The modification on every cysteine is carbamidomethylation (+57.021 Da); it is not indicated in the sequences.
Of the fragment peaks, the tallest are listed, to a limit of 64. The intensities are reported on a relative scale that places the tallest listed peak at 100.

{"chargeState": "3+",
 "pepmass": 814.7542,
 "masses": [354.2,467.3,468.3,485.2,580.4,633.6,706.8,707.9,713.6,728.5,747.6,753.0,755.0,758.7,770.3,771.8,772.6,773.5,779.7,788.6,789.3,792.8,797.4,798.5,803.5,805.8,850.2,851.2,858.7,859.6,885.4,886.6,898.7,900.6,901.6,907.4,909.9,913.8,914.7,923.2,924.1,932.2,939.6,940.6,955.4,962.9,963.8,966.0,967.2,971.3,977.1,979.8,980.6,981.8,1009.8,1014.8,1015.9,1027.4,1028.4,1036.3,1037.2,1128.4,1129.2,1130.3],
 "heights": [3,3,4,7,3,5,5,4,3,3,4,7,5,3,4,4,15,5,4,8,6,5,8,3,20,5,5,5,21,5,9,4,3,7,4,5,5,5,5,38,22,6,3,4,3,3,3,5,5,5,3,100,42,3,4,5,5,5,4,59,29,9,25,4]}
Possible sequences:
- ADGQILETAMFHEVQNWVLIK - 0.90
Monoisotopic mass: 2441.2413 Da; Explained intensity: 43%; Bonds covered: 6 of 20; Protein match: Receptor protein-tyrosine kinase (A0A8W8M852); Organism: Magallana gigas; Observed mass: 2441.241 Da
Fragment ions: 979.8 [y16++], 1036.3 [y17++], 923.2 [y15++], 858.7 [y14++], 772.6 [y6 or y12++], 1128.4 [y19++ or y9], 485.2 [b5], 900.6 [y7], 633.6 [y10++], 901.6 [y7 iso1], 354.2 [b4-H2O]

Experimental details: The sample derives from Magallana gigas. Sample details: material: gill mitochondria; extract: phosphoprotein-enriched mitochondrial proteins. Proteolytic enzyme: trypsin. Expect fragment mass errors of up to 0.5 m/z.